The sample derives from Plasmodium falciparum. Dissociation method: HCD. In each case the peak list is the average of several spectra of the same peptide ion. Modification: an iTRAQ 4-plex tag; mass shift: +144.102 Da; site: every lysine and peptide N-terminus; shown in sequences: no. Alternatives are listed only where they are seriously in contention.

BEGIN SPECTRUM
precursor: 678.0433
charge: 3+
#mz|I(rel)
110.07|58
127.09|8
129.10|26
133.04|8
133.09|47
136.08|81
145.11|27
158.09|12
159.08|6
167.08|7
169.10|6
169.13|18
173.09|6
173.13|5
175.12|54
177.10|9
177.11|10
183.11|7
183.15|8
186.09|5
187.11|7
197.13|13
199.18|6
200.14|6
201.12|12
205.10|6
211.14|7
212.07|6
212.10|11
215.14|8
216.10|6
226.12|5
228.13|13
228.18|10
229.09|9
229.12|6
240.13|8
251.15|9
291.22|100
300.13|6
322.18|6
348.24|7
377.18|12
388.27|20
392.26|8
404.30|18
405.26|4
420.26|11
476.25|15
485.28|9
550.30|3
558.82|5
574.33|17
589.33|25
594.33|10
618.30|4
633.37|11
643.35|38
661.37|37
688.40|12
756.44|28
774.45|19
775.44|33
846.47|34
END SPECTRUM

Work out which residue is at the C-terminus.
The residue is arginine (R).

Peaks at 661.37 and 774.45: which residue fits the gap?
Between the peaks lies a gap of 113.08, matching leucine or isoleucine (L/I), for which the residue mass is 113.08.

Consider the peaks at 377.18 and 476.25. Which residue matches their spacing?
Taking the difference yields 99.07, in agreement with valine (V), residue mass 99.07.

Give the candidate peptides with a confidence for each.
TGISASILNNAASVIVSDR, probability 99%

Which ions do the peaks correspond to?
175.12  y1
643.35  b6-H2O
661.37  b6
846.47  y8
775.44  y7
756.44  b7-H2O
145.11  tag ion
589.33  y5
388.27  a3
774.45  b7
574.33  b5
476.25  y4
688.40  y6
158.09  y1-NH3
377.18  y3
633.37  a6
485.28  b4-H2O
300.13  int. NNA

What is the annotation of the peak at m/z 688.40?
m/z 688.40: y6, the last 6 residues (VIVSDR), charge 1+.

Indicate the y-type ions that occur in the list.
y1, y3, y4, y5, y6, y7 and y8.

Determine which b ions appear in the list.
b5, b6 and b7.